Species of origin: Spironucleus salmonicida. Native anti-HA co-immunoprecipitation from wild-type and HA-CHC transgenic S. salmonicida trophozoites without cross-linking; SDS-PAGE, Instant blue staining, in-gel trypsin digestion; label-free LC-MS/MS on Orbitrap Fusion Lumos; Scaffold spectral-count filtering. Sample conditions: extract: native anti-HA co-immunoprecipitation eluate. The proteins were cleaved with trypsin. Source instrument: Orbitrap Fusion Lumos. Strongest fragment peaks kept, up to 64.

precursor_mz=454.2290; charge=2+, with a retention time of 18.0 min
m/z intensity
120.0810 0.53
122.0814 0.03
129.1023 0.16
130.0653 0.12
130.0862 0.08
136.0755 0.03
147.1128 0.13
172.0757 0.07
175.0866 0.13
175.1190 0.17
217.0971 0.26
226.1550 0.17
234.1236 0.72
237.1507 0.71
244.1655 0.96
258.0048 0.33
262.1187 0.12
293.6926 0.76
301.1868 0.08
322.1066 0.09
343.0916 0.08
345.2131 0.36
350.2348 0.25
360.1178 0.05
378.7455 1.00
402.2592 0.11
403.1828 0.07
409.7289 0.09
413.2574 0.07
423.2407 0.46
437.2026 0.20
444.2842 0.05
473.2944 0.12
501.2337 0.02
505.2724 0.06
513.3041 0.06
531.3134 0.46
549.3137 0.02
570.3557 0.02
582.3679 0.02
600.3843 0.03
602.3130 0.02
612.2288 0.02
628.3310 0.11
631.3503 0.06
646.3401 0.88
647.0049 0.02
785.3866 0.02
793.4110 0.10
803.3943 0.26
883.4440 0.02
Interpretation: NFDSVTPK (prob. 99%)
Chemical formula: C40H62N10O14; Calculated monoisotopic mass: 906.4447 Da; Bonds covered: 7 of 7; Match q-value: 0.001; Source protein: Eukaryotic initiation factor 4E (SS50377_12448, V6LT79); Position in protein: 224-231; Species: Spironucleus salmonicida; Measured neutral mass: 906.443 Da; Order not shown by the fragments: none
Assigned peaks: 147.1128: y1; 244.1655: y2; 345.2131: y3; 444.2842: y4; 531.3134: y5; 646.3401: y6; 793.4110: y7; 262.1187: b2; 129.1023: y1-H2O; 130.0862: y1-NH3; 226.1550: y2-H2O; 513.3041: y5-H2O; 628.3310: y6-H2O; 360.1178: b3-NH3; 234.1236: a2; 403.1828: int. DSVT; 120.0810: imm(F)